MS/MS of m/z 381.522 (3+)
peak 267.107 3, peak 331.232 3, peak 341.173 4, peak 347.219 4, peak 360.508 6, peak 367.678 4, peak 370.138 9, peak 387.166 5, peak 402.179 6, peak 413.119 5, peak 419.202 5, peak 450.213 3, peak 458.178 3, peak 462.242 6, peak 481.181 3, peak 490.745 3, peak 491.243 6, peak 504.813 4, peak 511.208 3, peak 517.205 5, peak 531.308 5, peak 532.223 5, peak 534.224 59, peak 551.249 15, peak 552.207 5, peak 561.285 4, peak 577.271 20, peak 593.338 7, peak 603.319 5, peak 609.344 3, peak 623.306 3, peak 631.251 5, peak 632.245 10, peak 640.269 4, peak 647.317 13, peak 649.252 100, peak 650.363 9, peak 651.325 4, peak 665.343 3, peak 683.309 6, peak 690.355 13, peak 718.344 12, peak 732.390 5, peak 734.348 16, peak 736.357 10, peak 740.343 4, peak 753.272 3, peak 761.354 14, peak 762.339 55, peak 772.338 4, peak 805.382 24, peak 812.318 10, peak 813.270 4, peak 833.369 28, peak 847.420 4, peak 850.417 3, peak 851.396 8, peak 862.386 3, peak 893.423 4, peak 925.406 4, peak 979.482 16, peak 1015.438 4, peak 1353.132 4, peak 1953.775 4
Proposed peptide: YDDRFDLAK
Confidence in the match: good
Close rivals: none
PTMs: none
Monoisotopic mass: 1141.5404 Da
Share of listed intensity explained: 9%
Bonds covered: 4 of 8
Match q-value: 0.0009
Observed mass: 1141.544 Da
Order taken from the database: D2-R4, F5-D6, A8-K9
Peak labels: {"267.107": "b4-NH3++", "331.232": "y3", "532.223": "b4-H2O", "593.338": "y5", "732.390": "y6-NH3", "812.318": "b6", "847.420": "y7-NH3", "925.406": "b7", "979.482": "y8"}

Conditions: Peptides were produced with trypsin as the protease. The measurements were made on timsTOF Pro.